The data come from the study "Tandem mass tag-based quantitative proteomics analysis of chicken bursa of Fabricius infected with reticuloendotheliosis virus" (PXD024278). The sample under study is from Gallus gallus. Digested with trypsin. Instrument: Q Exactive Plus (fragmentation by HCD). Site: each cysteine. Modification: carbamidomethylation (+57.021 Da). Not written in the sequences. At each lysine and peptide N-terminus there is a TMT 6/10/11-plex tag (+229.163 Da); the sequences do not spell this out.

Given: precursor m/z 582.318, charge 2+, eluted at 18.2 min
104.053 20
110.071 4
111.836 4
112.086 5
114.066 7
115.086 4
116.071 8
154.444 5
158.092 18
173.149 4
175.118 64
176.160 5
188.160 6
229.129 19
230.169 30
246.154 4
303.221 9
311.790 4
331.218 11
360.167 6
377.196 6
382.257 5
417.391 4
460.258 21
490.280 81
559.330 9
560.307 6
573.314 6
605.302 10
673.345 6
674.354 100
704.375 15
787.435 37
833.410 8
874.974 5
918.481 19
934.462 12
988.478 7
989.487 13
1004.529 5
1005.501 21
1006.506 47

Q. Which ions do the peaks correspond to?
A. 175.118 [y1 +R], 246.154 [y2 +A], 377.196 [y3 +M], 490.280 [y4 +I], 605.302 [y5 +D], 704.375 [y6 +V], 833.410 [y7 +E], 331.218 [b1 +T], 460.258 [b2 +E], 559.330 [b3 +V], 674.354 [b4 +D], 787.435 [b5 +I], 918.481 [b6 +M], 158.092 [y1-NH3], 229.129 [y2-NH3], 360.167 [y3-NH3], 303.221 [a1], 573.314 [precursor-H2O^2], 104.053 [M immonium], 112.086 [R-NH3 immonium], 230.169 [intact tag]

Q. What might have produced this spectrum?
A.
1) TEVDIMAR, almost certain

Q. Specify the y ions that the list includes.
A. y1, y2, y3, y4, y5, y6 and y7.